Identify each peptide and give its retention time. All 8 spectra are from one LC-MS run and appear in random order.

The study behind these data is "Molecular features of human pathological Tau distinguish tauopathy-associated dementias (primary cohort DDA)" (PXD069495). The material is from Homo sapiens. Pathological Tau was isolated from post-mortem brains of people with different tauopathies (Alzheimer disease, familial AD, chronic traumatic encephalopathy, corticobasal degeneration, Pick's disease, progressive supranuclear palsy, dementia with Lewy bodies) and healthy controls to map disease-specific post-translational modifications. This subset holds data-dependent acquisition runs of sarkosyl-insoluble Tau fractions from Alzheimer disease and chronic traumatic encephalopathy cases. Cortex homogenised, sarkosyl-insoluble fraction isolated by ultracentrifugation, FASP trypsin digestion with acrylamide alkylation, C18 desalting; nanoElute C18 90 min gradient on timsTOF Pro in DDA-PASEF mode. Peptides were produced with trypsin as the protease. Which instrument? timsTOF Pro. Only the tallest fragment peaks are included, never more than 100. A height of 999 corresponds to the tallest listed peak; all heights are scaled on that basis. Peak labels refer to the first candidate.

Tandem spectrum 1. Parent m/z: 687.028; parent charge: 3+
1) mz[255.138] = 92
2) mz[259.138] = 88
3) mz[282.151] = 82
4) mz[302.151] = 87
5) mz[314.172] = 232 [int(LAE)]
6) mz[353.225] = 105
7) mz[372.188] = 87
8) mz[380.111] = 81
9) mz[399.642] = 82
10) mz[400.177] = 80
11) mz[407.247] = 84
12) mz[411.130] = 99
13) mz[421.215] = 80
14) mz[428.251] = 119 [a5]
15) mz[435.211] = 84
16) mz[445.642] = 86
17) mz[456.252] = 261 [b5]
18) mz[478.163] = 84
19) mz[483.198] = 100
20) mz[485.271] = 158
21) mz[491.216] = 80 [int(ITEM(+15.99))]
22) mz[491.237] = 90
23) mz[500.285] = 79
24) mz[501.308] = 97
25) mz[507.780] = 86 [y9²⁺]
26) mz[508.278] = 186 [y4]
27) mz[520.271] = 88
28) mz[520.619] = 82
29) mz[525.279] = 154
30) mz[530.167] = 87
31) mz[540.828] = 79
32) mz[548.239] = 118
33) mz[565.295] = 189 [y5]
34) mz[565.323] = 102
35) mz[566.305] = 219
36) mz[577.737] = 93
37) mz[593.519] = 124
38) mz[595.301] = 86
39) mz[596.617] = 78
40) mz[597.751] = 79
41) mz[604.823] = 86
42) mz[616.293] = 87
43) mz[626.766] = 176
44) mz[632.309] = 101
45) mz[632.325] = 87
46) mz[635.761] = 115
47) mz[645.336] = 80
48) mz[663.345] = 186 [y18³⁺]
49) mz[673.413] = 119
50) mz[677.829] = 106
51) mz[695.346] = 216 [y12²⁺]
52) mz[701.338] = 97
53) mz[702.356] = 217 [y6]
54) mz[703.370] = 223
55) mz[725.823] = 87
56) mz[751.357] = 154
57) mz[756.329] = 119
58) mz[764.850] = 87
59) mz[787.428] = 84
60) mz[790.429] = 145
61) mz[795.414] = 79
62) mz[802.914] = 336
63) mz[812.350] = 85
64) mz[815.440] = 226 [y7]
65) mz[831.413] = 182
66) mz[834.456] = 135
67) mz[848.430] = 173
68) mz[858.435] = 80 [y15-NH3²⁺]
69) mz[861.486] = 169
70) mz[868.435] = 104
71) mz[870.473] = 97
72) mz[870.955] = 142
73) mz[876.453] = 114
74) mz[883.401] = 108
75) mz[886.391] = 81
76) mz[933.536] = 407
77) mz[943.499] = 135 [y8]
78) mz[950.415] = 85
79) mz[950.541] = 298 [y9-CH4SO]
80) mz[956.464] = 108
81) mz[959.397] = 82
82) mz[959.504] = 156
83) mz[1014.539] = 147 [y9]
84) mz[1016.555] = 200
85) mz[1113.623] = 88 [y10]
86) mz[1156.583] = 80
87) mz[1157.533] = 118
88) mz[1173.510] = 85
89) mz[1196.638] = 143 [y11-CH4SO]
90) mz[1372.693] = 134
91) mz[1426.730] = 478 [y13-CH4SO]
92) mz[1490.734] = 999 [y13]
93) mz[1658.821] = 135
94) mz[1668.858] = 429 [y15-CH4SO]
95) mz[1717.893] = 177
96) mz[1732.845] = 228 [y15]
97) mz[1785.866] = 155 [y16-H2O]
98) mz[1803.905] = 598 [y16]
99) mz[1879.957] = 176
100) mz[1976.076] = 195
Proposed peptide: AALAEITEM(+15.99)VAQLHGTM(+15.99)IK
Match probability: 99%
Recorded at 70.9 min

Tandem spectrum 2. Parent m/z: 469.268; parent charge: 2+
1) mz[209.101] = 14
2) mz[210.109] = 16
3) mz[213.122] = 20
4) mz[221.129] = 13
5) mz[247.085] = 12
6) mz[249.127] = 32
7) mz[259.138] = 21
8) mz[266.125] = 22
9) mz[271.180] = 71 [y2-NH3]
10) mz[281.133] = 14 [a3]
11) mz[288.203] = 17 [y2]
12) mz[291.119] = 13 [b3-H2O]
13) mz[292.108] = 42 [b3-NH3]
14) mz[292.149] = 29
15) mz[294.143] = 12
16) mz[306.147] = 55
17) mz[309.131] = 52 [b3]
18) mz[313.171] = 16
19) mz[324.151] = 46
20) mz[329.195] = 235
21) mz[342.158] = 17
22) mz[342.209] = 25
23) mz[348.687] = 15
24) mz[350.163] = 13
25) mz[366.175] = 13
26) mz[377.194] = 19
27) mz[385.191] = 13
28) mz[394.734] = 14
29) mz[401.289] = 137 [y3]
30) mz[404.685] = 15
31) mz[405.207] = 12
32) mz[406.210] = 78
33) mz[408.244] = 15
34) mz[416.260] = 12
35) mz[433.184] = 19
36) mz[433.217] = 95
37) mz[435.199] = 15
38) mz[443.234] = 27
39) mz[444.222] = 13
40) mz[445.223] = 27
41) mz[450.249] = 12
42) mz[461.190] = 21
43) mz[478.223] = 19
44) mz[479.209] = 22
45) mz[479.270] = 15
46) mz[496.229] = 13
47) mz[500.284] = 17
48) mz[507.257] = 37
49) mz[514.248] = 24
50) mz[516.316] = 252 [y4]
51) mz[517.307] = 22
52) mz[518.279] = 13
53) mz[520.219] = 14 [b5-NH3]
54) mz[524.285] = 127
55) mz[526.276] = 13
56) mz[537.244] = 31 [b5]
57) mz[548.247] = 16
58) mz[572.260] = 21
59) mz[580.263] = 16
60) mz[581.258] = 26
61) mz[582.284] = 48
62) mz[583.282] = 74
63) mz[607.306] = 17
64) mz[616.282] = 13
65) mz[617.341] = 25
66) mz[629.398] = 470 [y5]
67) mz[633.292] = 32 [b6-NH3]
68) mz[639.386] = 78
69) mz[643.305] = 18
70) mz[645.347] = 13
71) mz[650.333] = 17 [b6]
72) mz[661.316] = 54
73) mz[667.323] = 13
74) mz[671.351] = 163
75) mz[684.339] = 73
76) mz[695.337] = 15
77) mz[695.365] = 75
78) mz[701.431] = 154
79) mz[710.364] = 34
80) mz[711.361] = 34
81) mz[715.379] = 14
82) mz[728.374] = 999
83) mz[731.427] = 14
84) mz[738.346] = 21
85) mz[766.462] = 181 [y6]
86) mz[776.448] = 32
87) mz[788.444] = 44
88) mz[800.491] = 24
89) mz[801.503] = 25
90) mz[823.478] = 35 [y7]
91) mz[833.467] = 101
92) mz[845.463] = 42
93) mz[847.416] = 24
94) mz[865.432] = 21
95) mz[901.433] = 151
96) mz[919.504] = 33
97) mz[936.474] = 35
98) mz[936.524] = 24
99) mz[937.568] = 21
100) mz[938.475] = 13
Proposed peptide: NGHIDIIR
Match probability: 99%
Recorded at 20.8 min

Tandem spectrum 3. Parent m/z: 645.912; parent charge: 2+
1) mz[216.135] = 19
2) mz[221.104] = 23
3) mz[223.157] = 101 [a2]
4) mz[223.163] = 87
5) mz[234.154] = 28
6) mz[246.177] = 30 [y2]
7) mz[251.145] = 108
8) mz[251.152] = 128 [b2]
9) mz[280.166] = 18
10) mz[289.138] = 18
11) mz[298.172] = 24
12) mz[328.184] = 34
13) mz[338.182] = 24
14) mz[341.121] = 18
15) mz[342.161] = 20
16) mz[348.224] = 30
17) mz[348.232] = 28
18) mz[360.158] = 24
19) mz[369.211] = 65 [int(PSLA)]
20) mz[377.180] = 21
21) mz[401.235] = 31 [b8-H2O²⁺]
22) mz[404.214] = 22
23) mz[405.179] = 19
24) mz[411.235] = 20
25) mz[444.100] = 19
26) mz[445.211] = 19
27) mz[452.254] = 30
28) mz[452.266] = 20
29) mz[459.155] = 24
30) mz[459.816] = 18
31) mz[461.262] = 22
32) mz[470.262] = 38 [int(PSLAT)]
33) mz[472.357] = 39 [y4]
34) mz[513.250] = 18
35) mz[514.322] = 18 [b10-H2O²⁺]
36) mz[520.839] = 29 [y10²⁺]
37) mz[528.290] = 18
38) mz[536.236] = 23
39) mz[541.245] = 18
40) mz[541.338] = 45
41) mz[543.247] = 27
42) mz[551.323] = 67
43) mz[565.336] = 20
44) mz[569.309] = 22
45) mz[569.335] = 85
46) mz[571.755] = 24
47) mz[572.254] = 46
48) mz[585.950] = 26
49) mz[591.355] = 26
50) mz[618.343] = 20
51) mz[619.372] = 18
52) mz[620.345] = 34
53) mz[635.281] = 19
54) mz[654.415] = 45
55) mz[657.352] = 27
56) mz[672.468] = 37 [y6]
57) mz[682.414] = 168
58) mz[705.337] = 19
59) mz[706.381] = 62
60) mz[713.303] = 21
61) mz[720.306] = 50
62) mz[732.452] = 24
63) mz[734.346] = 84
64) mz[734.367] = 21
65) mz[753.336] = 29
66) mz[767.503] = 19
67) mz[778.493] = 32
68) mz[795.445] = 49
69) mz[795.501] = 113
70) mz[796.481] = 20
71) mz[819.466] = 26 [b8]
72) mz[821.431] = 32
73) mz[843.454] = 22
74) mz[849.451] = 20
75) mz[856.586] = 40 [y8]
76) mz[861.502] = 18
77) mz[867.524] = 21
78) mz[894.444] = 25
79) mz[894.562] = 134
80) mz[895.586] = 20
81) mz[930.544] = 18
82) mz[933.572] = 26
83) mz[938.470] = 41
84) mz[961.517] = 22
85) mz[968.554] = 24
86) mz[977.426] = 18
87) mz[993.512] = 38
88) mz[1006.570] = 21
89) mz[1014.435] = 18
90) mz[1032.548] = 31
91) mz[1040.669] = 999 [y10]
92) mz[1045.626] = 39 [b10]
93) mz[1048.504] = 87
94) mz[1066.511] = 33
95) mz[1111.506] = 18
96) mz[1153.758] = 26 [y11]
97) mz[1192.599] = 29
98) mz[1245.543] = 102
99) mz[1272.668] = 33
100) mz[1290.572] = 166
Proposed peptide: HIPSLATVILVK
Match probability: 99%
Recorded at 68.0 min

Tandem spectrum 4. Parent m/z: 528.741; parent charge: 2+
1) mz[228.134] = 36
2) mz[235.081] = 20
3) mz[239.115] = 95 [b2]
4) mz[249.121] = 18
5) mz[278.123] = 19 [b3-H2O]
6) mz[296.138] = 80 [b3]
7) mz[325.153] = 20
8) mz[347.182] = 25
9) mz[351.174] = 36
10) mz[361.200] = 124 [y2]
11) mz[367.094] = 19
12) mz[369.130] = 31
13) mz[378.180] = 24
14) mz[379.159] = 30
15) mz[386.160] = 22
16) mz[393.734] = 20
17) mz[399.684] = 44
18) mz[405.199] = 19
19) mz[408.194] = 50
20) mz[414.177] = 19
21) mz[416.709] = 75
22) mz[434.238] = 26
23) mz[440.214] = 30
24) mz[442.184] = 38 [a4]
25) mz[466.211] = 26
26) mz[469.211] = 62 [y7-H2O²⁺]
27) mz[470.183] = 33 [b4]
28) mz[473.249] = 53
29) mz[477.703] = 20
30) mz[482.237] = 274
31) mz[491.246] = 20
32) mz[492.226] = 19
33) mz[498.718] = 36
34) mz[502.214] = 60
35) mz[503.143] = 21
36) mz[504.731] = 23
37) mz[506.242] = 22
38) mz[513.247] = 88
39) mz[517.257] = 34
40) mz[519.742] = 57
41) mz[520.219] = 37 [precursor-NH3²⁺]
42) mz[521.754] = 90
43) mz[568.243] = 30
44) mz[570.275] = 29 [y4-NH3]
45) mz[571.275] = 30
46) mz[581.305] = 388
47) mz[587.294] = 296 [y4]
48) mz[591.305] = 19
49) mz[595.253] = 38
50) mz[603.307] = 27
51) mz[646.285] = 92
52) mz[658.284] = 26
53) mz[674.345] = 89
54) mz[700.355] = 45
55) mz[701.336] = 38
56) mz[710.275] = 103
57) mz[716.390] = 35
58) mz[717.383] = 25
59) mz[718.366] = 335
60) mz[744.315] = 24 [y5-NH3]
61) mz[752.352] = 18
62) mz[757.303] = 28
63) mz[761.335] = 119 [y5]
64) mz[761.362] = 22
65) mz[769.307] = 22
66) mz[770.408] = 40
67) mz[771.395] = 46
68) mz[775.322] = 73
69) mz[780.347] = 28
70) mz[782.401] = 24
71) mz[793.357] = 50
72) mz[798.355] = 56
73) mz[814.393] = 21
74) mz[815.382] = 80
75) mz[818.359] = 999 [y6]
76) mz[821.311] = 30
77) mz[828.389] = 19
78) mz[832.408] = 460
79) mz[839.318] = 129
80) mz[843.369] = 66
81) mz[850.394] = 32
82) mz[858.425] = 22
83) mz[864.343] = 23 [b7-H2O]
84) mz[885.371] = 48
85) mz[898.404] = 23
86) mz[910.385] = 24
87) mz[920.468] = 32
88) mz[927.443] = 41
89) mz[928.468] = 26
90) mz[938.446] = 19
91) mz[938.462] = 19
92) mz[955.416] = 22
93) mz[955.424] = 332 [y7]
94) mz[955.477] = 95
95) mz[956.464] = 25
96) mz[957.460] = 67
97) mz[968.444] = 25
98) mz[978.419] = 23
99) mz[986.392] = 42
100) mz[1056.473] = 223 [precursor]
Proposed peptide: THGC(+71.04)PEWR
Match probability: 99%
Recorded at 8.2 min

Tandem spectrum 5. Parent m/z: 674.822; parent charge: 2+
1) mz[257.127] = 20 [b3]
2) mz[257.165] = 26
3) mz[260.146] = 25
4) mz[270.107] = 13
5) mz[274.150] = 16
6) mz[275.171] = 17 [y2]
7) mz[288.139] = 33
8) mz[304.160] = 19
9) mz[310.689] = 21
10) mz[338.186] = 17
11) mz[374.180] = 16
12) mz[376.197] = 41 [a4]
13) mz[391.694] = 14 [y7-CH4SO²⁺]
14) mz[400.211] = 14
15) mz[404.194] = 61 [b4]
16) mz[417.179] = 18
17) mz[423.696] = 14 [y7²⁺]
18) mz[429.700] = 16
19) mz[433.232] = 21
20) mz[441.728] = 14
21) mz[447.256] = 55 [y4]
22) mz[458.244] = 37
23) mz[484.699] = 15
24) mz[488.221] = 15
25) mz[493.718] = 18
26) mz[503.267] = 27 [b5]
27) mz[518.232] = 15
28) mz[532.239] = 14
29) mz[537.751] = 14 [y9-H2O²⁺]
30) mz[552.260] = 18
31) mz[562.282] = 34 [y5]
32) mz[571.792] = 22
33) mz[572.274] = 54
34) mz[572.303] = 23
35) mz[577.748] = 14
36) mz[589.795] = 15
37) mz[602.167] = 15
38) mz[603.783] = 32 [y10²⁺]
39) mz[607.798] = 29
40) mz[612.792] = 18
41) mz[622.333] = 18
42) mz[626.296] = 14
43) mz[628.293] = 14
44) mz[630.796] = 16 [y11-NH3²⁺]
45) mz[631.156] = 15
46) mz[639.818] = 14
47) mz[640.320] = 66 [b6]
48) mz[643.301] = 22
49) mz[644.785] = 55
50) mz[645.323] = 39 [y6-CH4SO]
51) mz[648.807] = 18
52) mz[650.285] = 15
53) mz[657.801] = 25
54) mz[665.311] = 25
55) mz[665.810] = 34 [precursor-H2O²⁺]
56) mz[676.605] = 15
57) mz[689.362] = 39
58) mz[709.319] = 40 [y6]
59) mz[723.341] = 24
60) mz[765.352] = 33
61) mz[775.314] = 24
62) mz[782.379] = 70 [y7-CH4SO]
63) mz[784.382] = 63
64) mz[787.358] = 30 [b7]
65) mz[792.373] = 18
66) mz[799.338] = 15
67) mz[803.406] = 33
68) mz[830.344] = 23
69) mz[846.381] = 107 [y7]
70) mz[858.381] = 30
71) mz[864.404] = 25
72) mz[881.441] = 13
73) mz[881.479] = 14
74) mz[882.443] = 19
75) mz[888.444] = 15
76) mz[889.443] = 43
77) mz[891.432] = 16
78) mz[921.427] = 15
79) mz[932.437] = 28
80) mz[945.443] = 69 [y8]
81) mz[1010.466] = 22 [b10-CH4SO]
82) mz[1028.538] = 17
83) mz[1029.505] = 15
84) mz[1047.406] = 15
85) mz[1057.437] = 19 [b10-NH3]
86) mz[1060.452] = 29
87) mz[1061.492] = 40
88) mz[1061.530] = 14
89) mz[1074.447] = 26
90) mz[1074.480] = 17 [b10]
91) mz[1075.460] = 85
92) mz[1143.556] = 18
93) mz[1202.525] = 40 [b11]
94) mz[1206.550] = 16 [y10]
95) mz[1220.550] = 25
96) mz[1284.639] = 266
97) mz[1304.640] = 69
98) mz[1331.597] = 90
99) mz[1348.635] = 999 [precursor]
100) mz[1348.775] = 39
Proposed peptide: AANFVHM(+15.99)DTAQK
Match probability: 99%
Recorded at 11.1 min

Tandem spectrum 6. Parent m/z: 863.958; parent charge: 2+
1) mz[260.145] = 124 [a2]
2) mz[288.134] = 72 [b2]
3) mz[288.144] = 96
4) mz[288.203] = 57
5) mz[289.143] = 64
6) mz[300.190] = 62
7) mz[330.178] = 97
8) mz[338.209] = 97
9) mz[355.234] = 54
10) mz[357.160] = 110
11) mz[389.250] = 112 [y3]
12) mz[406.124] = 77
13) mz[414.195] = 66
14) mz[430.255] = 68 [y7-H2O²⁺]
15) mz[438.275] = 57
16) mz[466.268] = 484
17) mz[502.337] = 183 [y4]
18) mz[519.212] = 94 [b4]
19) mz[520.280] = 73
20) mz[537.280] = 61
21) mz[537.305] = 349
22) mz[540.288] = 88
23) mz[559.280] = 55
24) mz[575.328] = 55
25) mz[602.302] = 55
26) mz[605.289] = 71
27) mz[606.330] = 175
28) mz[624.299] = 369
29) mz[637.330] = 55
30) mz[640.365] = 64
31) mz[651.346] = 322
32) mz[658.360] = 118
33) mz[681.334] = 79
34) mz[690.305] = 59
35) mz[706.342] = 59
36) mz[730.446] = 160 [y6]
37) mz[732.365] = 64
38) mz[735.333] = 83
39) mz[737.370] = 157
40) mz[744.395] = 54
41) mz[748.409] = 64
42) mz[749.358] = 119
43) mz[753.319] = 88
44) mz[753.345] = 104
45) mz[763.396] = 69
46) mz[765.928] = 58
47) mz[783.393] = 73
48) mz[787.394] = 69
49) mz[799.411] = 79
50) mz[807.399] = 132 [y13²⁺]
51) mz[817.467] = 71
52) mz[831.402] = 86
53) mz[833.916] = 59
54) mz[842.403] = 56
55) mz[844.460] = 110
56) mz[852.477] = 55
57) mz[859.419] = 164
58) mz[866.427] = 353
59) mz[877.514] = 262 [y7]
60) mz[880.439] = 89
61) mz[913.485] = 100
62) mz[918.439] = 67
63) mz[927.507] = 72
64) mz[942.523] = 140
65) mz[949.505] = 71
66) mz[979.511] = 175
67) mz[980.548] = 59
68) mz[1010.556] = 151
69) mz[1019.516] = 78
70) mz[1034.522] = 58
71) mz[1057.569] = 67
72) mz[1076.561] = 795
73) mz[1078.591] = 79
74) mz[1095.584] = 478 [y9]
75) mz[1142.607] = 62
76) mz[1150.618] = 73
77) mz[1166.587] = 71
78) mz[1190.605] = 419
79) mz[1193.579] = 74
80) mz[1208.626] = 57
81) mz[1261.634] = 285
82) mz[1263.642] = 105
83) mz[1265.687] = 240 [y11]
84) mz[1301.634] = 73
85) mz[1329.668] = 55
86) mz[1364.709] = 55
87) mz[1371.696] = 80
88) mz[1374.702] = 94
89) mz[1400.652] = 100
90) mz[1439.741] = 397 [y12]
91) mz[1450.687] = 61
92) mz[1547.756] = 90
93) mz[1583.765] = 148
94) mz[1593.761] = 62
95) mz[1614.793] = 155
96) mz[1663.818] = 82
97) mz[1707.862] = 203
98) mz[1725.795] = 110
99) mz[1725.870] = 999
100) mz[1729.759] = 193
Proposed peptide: LC(+71.04)C(+71.04)GLSMFEVILTR
Match probability: 90%
Recorded at 98.5 min

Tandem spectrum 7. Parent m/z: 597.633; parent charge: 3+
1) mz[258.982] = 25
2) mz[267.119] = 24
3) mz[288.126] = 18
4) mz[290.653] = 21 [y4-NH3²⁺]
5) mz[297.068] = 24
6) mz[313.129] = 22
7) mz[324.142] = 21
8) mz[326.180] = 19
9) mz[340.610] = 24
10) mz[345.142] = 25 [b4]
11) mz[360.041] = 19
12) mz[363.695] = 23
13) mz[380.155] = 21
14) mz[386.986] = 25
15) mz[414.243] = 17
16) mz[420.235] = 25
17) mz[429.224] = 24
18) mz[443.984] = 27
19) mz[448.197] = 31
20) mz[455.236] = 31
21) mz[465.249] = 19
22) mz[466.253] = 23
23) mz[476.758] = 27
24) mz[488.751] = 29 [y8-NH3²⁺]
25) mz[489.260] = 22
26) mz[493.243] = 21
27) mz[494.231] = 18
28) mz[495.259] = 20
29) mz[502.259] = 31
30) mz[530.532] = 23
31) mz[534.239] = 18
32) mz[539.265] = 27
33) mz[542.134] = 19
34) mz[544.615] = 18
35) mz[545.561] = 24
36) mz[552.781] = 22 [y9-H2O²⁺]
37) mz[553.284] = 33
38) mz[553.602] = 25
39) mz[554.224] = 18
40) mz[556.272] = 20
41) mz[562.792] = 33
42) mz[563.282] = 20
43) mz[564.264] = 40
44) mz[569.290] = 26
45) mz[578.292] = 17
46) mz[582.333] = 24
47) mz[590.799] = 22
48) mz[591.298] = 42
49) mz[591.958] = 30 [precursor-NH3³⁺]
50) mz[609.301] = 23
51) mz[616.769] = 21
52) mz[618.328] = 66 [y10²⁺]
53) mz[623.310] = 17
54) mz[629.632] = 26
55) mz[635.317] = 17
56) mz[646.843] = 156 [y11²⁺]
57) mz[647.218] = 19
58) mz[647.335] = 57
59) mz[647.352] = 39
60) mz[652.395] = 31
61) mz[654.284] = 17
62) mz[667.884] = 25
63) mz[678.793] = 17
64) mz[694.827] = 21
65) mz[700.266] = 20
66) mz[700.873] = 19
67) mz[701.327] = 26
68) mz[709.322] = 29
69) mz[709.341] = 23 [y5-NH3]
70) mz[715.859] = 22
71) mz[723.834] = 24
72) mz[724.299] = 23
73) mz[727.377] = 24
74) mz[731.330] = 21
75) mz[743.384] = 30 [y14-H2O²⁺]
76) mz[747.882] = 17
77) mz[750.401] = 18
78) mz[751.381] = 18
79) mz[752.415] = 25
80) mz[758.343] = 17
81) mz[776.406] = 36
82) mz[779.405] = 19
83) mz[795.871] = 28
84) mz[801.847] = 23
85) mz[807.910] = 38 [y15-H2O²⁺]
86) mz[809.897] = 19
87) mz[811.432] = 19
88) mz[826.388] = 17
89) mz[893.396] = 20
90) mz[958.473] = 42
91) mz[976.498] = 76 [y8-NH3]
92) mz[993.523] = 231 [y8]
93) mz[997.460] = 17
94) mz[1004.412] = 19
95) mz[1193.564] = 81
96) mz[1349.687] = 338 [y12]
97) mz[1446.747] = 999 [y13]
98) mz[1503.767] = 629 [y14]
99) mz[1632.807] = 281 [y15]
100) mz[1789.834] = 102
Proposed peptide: SAEGPGGLEPGLEEHRR
Match probability: 99%
Recorded at 26.3 min

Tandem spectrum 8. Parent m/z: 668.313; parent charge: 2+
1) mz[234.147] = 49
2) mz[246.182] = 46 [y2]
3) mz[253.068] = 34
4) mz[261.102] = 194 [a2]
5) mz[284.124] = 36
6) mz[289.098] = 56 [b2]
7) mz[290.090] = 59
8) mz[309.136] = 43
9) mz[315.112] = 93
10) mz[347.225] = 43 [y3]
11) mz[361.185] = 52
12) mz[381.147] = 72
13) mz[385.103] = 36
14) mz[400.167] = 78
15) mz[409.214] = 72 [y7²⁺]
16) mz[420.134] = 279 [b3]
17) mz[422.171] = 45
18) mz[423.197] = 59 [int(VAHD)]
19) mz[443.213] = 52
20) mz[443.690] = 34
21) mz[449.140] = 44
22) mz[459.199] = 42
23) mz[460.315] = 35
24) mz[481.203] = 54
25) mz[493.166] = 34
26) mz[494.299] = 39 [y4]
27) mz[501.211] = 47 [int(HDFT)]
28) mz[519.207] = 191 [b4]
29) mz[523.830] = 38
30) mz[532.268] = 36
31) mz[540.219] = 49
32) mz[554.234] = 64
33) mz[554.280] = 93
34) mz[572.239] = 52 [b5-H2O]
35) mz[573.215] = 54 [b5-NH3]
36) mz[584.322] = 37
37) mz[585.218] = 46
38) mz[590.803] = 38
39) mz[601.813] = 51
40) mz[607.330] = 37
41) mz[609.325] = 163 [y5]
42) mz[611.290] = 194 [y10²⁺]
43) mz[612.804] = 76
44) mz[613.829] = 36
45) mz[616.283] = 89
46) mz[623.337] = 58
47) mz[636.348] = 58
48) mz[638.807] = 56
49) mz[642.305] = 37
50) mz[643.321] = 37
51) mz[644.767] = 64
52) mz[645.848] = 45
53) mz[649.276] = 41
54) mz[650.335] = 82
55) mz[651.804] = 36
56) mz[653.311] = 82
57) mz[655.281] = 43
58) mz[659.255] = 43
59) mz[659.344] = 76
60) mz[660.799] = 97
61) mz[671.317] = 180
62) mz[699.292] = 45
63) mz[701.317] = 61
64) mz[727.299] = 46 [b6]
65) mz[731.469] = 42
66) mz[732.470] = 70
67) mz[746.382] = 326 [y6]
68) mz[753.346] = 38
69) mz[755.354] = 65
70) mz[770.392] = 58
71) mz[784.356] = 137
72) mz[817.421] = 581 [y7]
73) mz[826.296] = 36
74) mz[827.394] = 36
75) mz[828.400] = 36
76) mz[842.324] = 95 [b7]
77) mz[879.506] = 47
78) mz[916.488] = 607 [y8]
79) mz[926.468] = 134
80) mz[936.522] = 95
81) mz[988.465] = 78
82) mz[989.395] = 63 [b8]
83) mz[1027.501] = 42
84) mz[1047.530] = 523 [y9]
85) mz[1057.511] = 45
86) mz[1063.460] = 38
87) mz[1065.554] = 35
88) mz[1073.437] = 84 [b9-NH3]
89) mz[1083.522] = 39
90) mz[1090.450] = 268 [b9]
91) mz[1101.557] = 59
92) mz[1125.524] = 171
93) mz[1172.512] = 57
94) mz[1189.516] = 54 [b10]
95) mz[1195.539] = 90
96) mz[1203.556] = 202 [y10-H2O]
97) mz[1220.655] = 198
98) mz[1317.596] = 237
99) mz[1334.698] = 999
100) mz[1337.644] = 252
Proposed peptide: NC(+71.04)MVAHDFTVK
Match probability: 99%
Recorded at 32.8 min